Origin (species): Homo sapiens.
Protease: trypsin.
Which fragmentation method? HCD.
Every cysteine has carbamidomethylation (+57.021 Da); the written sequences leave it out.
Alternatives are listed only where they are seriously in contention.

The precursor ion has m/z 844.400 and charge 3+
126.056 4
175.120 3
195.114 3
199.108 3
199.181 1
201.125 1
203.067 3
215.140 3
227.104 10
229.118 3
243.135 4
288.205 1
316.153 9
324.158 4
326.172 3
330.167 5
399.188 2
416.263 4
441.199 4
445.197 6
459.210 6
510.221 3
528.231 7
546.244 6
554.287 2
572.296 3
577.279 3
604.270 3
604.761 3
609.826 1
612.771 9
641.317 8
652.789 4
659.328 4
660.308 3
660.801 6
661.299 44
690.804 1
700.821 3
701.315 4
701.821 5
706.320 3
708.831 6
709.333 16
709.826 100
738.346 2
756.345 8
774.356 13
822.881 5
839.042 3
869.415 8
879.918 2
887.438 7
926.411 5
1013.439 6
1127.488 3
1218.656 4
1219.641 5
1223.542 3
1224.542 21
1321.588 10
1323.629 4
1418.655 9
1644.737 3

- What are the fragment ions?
  709.826 -> y12²⁺; 661.299 -> y11²⁺; 1224.542 -> y10; 774.356 -> b7; 1321.588 -> y11; 227.104 -> int(PE); 612.771 -> y10²⁺; 1418.655 -> y12; 316.153 -> b3; 756.345 -> b7-H2O; 641.317 -> b6-H2O; 887.438 -> b8; 528.231 -> b5-H2O; 445.197 -> b4; 546.244 -> b5; 1013.439 -> y8; 459.210 -> int(DIET); 926.411 -> y7; 330.167 -> int(TLD); 701.821 -> y12-NH3²⁺ iso1; 822.881 -> y14²⁺; 324.158 -> int(PEP); 701.315 -> y12-NH3²⁺; 243.135 -> int(IE); 652.789 -> y11-NH3²⁺; 659.328 -> b6; 1127.488 -> y9; 199.108 -> int(PE-CO); 326.172 -> int(DIP); 1644.737 -> y14; 175.120 -> y1; 215.140 -> int(TL); 577.279 -> y4; 229.118 -> int(DI); 706.320 -> y5; 203.067 -> b2; 700.821 -> y12-H2O²⁺; 195.114 -> int(PP); 288.205 -> y2; 201.125 -> int(DI-CO)

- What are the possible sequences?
  SDIETLDIPEPPPNSGYECQ(deam)LR, probability 99%

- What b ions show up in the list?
  b2, b3, b4, b5, b6, b7 and b8.

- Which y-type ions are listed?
  y1, y2, y4, y5, y7, y8, y9, y10, y11, y12 and y14.